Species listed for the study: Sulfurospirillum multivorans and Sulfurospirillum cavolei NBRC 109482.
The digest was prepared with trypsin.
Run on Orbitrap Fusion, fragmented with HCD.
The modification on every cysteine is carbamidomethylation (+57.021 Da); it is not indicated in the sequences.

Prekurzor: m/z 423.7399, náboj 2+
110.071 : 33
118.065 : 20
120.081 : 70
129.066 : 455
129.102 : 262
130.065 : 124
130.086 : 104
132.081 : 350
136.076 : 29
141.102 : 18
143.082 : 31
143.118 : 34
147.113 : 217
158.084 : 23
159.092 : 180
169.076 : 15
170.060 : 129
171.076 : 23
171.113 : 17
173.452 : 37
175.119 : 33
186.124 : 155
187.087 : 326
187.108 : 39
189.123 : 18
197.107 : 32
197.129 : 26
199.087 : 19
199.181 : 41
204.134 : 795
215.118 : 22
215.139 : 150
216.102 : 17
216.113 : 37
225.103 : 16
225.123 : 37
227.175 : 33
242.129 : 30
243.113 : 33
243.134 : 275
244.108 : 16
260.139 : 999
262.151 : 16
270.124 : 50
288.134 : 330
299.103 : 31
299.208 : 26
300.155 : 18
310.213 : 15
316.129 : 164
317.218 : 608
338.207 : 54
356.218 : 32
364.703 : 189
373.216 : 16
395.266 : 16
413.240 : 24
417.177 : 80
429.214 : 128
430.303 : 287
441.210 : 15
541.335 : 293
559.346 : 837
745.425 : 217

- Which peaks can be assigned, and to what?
  147.113 y1+ +K, 204.134 y2+ +G, 317.218 y3+ +L, 430.303 y4+ +L, 559.346 y5+ +E, 745.425 y6+ +W, 373.216 y6++, 288.134 b2+ +TW, 417.177 b3+ +E, 129.102 y1-H2O+, 130.086 y1-NH3+, 186.124 y2-H2O+, 187.108 y2-NH3+, 299.208 y3-H2O+, 541.335 y5-H2O+, 364.703 y6-NH3++, 270.124 b2-H2O+, 260.139 a2+, 143.118 internal LG-CO, 171.113 internal LG, 199.181 internal LL-CO, 215.139 internal EL-CO, 225.123 internal EL-H2O, 227.175 internal LL, 243.134 internal EL, 316.129 internal WE, 338.207 internal ELL-H2O, 356.218 internal ELL, 413.240 internal ELLG, 429.214 internal WEL, 159.092 imm W

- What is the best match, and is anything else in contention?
  TWELLGK
Match probability: 99%

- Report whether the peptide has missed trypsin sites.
  No.

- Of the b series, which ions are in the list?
  b2 and b3.

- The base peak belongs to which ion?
  It is a2+ at m/z 260.139: the first 2 residues (TW), charge 1+, minus CO.